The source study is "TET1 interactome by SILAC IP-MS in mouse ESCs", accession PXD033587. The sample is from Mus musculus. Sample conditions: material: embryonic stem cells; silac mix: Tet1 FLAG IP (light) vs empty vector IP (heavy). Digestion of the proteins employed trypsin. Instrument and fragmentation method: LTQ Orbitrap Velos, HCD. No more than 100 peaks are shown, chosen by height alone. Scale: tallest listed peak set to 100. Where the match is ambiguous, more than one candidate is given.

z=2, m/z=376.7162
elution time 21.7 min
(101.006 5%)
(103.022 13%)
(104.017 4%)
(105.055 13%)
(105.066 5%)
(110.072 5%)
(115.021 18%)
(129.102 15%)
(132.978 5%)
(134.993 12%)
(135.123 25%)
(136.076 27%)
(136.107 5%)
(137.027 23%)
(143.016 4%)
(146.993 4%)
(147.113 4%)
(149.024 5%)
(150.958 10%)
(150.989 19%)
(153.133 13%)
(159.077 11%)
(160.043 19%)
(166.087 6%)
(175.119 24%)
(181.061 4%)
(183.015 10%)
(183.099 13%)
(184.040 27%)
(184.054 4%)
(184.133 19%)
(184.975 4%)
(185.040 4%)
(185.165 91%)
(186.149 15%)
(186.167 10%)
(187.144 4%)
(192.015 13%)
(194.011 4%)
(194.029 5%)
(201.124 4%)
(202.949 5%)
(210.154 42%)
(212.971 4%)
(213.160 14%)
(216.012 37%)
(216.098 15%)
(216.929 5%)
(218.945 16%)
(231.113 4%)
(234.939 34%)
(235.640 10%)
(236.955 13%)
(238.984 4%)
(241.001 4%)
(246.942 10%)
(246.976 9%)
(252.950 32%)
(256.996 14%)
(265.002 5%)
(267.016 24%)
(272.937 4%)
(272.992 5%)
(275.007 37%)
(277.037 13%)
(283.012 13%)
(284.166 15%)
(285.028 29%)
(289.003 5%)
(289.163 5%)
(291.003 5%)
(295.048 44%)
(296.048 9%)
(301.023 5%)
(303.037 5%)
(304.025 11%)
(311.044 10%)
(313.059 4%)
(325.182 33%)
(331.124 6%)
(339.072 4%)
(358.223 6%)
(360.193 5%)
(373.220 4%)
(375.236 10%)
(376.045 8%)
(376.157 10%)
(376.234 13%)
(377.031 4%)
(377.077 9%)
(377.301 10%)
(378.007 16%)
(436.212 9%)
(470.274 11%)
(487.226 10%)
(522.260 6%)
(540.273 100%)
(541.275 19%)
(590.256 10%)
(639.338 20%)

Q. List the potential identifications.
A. LVSQDGK[Label:13C(6)], 98%

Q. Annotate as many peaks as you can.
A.
ion	m/z
y1	153.133
y2	210.154
y3	325.182
y5	540.273
y6	639.338
b2	213.160
y1-H2O	135.123
y1-NH3	136.107
y4-NH3	436.212
y5-H2O	522.260
a2	185.165
int(SQD)	331.124
a2 isotope	186.167
y5 isotope	541.275

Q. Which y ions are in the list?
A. y1, y2, y3, y5 and y6.